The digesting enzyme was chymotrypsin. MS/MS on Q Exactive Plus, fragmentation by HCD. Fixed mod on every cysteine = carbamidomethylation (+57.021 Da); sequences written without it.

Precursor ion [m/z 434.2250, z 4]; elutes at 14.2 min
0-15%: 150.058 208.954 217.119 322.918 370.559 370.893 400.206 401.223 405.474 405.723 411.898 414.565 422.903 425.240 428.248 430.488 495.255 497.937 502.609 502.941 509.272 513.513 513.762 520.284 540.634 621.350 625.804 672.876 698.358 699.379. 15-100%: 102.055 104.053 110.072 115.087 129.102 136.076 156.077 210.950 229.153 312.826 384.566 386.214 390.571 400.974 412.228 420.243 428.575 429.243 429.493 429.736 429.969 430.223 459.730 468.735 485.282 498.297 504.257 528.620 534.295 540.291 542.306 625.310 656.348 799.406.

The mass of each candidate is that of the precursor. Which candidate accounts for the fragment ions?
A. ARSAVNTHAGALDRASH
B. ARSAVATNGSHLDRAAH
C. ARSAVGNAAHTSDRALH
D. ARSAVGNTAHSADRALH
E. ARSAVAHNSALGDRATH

Answer: C
Matched b and y ions: 6 for A, 4 for B, 12 for C, 6 for D and 5 for E.

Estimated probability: 99%
Peak annotations: imm. H 110.072, y1 156.077, y8+++ 312.826, b4 386.214, y7++ 400.206, precursor-NH3++++ 429.969, precursor-NH3++++ M+1 430.223, b10-NH3++ 459.730, y8++ 468.735, b5 485.282, y9-H2O++ 495.255, y9++ 504.257, b6 542.306, y12++ 625.310, b7 656.348, y6 698.358, y7 799.406